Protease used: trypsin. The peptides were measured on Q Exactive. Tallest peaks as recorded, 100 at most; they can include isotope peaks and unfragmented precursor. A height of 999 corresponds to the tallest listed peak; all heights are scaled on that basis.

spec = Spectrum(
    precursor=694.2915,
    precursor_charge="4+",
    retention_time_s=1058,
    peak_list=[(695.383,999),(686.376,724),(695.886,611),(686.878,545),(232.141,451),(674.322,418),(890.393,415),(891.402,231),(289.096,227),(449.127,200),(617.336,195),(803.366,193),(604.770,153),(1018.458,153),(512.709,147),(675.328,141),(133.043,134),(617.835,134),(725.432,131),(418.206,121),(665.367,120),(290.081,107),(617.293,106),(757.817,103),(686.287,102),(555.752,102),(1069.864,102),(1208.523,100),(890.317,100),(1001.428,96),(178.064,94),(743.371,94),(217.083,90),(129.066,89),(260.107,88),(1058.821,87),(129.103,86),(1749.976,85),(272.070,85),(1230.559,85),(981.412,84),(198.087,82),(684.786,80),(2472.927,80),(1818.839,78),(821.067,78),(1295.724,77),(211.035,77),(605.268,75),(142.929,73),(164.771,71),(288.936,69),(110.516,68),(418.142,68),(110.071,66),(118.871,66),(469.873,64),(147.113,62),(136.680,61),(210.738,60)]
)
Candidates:
- C(cam)QC(cam)PVGHQGLAC(cam)EQMQSEGAQADGR [0.99]
PTMs: carbamidomethylation on C1, carbamidomethylation on C3 and carbamidomethylation on C12; Molecular formula: C107H172N38O41S4; Calculated mass: 2773.1425 Da; Error: -2.0 ppm; Bond coverage: 11 of 24; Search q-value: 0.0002; Measured neutral mass: 2773.137 Da; Residues whose order the peaks leave open: C1-Q2, P4-G9, L10-A11, E13-M15, G19-Q21, A22-D23, G24-R25
What each peak is: y2 (232.141), y7 (674.322), y9 (890.393), y9 isotope (891.402), b2 (289.096), b3 (449.127), y8 (803.366), b11²⁺ (604.770), y10 (1018.458), b9²⁺ (512.709), y7 isotope (675.328), a1 (133.043), y4 (418.206), int. C(cam)E (290.081), b11 (1208.523), y10-NH3 (1001.428), int. SE (217.083), int. GA (129.066), int. QM (260.107), b2-NH3 (272.070), b12²⁺ (684.786), b11²⁺ isotope (605.268), int. C(cam)EQ (418.142), imm. H (110.071)